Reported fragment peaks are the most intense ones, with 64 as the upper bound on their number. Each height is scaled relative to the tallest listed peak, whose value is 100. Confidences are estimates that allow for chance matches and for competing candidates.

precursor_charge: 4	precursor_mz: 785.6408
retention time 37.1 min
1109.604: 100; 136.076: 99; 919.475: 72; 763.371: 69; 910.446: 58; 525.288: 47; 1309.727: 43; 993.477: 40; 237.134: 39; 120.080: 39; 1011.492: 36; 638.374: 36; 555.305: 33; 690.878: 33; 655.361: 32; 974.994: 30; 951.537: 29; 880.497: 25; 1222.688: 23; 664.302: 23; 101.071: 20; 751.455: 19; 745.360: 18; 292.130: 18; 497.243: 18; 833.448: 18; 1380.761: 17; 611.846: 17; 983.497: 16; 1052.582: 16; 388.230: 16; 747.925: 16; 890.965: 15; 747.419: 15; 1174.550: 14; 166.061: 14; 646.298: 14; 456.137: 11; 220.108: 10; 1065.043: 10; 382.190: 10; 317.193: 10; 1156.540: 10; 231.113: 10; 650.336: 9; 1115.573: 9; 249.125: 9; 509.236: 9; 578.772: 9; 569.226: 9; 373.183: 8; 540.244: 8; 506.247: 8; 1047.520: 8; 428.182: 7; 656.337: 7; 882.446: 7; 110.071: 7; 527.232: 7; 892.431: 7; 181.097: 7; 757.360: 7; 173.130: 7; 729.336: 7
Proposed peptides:
- VHPDNTVFTYQGDGDLASIGTAEIIHAAAR	99%
Elemental formula: C137H211N39O46
Matched intensity: 91%
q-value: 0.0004
Neutral mass: 3138.534 Da
Residues whose order the peaks leave open: V1-H2, P3-T6, G14-D15, A28-R30
Explained peaks:
m/z 101.071: imm(Q)
m/z 110.071: imm(H)
m/z 120.080: imm(F)
m/z 136.076: imm(Y)
m/z 231.113: int. FT-H2O
m/z 237.134: b2
m/z 249.125: int. FT
m/z 292.130: int. YQ
m/z 317.193: y3
m/z 373.183: b7-H2O²⁺
m/z 382.190: b7²⁺
m/z 388.230: y4
m/z 497.243: b9-H2O²⁺
m/z 506.247: b9²⁺
m/z 525.288: y5
m/z 540.244: int. FTYQ
m/z 555.305: y11²⁺
m/z 578.772: b10-H2O²⁺
m/z 611.846: y12²⁺
m/z 638.374: y6
m/z 646.298: b6-H2O
m/z 655.361: y13²⁺
m/z 664.302: b6
m/z 690.878: y14²⁺
m/z 745.360: b7-H2O
m/z 747.419: y15²⁺
m/z 747.925: y15²⁺ iso1
m/z 751.455: y7
m/z 763.371: b7
m/z 833.448: y17²⁺
m/z 880.497: y8
m/z 882.446: y18-NH3²⁺
m/z 890.965: y18²⁺
m/z 892.431: b8-H2O
m/z 910.446: b8
m/z 919.475: y19²⁺
m/z 951.537: y9
m/z 974.994: y20-NH3²⁺
m/z 983.497: y20²⁺
m/z 993.477: b9-H2O
m/z 1011.492: b9
m/z 1052.582: y10
m/z 1065.043: y21²⁺
m/z 1109.604: y11
m/z 1156.540: b10-H2O
m/z 1174.550: b10
m/z 1222.688: y12
m/z 1309.727: y13
m/z 1380.761: y14

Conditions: The sample analysed here came from Eubacterium maltosivorans. Recorded for this sample: material: cells; medium: basal medium with 2.5 g/L peptone and 2.5 g/L yeast extract; treatment: betaine; dose: 20 mM; time: late exponential phase. The enzyme used for digestion was trypsin. Fragment spectra were generated by HCD and measured on Orbitrap Exploris 480.